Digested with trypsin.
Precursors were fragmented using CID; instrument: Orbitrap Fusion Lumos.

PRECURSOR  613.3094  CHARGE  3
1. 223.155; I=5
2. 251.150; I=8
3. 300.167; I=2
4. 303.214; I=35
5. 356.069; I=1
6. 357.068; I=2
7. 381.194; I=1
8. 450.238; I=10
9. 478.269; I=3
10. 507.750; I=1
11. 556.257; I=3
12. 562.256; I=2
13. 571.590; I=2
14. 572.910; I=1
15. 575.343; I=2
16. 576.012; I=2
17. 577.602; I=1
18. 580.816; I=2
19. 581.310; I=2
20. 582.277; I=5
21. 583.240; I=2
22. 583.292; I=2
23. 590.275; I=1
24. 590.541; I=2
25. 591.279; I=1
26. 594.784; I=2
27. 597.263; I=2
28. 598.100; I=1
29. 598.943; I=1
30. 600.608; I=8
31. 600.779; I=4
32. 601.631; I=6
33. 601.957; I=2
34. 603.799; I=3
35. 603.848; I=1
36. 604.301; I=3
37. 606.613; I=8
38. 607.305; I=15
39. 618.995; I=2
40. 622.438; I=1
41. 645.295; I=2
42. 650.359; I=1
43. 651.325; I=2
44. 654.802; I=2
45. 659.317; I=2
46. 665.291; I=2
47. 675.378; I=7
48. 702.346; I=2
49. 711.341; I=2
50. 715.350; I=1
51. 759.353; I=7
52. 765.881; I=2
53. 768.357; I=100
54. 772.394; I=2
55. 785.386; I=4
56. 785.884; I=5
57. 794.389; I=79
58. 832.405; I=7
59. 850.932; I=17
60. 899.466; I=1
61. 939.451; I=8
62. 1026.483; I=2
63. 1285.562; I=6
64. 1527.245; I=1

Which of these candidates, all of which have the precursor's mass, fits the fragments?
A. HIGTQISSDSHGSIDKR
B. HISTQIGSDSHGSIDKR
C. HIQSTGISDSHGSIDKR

A.

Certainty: 0.99
Interpreted peaks: a2 (223.155), b2 (251.150), y2 (303.214), y8++ (450.238), y9++ (507.750), b11++ (582.277), y11++ (594.784), precursor-H2O+++ (607.305), b13-H2O++ (645.295), b6 (650.359), y12++ (651.325), y6 (675.378), y13++ (715.350), b15-H2O++ (759.353), y14++ (765.881), b15++ (768.357), y15-H2O++ (785.386), y15-H2O++ M+1 (785.884), y15++ (794.389), b16++ (832.405), y16++ (850.932), y8 (899.466), b9 (939.451), b10 (1026.483)